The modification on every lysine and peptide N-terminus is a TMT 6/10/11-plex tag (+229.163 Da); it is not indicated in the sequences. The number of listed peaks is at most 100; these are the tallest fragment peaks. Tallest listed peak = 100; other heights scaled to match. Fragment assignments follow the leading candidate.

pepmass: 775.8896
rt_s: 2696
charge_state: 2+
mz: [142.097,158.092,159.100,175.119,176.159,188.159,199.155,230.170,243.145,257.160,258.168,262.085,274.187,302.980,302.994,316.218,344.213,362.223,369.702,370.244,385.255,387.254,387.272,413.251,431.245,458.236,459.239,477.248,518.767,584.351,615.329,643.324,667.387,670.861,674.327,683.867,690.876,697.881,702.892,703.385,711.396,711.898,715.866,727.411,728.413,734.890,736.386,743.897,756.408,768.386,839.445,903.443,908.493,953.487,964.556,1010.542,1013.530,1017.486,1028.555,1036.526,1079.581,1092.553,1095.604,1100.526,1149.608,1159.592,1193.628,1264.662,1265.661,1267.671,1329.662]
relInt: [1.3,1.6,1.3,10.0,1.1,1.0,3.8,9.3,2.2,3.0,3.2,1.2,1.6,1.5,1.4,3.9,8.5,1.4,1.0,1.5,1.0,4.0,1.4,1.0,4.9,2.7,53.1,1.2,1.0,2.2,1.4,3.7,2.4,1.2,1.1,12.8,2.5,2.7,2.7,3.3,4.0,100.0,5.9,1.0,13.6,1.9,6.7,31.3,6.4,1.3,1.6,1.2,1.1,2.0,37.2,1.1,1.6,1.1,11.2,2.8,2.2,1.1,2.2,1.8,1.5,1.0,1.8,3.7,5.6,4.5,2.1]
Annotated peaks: y1 at 175.119 | y2 at 274.187 | y3 at 387.272 | y10 at 1092.553 | b1 at 344.213 | b2 at 459.239 | b4 at 643.324 | b5 at 756.408 | b6 at 903.443 | b8 at 1017.486 | y1-NH3 at 158.092 | y2-NH3 at 257.160 | y3-NH3 at 370.244 | y6-CH4SO at 584.351 | y10-CH4SO at 1028.555 | b6-CH4SO at 839.445 | b8-CH4SO at 953.487 | b9-CH4SO at 1100.526 | a1 at 316.218 | a2 at 431.245 | a4 at 615.329 | a5 at 728.413 | parent-CH4SO++ at 743.897 | internal M[+15.9949]GG at 262.085 | cleaved tag at 230.170
Proposed peptides:
1) NDPSIM[+15.9949]GGM[+15.9949]IVR | 99%
Chemical formula: C61[13C]4H112N17[15N]O21S2 | Calculated mass: 1549.7795 Da | Explained intensity: 42% | Cleavages seen: 9 of 11 | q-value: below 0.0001 | Organism: Equus caballus | Precursor neutral mass: 1549.765 Da | Residues whose order the peaks leave open: P3-S4

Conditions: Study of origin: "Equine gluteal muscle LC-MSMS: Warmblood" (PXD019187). The sample is from Equus caballus. Conditions of this sample: strain: Warmblood; material: gluteus medius muscle; mixed groups: myofibrillar myopathy and control horses in one TMT10 set; extract: RIPA buffer protein extract, tryptic peptides. Digested with trypsin. The experiment used Q Exactive HF as its mass spectrometer.